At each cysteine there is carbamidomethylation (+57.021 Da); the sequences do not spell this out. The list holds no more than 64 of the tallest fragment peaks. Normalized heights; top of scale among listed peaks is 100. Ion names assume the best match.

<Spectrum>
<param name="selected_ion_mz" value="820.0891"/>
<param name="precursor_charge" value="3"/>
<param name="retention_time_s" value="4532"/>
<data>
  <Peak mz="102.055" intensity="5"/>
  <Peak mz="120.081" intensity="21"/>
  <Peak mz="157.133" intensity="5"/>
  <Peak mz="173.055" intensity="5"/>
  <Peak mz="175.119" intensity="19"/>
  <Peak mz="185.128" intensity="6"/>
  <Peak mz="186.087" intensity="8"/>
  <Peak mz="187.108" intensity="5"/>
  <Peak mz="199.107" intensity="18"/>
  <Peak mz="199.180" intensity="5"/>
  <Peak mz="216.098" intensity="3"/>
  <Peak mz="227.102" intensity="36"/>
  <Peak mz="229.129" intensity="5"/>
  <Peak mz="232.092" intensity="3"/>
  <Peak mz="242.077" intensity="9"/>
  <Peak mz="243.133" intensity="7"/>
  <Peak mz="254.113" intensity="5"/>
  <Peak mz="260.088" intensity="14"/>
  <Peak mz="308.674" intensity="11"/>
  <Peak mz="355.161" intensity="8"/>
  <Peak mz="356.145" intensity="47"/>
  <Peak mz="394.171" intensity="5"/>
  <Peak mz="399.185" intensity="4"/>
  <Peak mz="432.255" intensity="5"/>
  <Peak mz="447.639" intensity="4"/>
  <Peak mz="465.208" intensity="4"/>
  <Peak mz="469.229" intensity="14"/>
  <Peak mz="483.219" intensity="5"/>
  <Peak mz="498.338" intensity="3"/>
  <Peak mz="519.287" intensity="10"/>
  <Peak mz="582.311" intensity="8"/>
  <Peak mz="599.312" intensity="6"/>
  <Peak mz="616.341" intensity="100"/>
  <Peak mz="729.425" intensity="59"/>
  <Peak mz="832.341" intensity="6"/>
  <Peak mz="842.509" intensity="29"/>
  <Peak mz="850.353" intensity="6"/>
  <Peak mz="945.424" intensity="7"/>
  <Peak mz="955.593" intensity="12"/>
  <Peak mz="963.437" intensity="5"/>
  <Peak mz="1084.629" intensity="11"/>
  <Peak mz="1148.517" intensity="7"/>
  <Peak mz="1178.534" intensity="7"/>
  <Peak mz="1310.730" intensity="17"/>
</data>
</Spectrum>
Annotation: 175.12 is y1 +R | 432.26 is y4 +SVA | 519.29 is y5 +S | 616.34 is y6 +P | 308.67 is y6 2+ | 729.43 is y7 +I | 842.51 is y8 +I | 955.59 is y9 +L | 1084.63 is y10 +E | 1310.73 is y12 +PE | 173.06 is b2 +DG | 260.09 is b3 +S | 850.35 is b9 | 963.44 is b10 +L | 1148.52 is b12 +GQ | 229.13 is y2-NH3 | 599.31 is y6-NH3 | 242.08 is b3-H2O | 355.16 is b4-H2O | 832.34 is b9-H2O | 945.42 is b10-H2O | 232.09 is a3 | 157.13 is internal-AL-CO | 185.13 is internal-AL | 186.09 is internal-GQ | 187.11 is internal-SV | 199.11 is internal-PE-CO | 227.10 is internal-PE | 243.13 is internal-EL | 356.15 is internal-PEE | 469.23 is internal-PEEL | 582.31 is internal-PEELI | 102.06 is imm. E | 120.08 is imm. F
Top hit: DGSLSGFDALGQPEELIIPSSVAR 99%
Modifications: none
Molecular formula: C107H172N28O38
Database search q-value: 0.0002
Protein: Cell division protein FtsZ (ftsZ, O85785)
Protein positions: 16-39
Species: Synechococcus elongatus
Order not fixed by the main ion series: D1-G2, L4-A9, G11-Q12, P13-E14, S21-A23

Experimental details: The sample under study is from Synechococcus elongatus PCC 7942 = FACHB-805. The peptides result from digestion with trypsin. Mass spectrometer used: Q Exactive.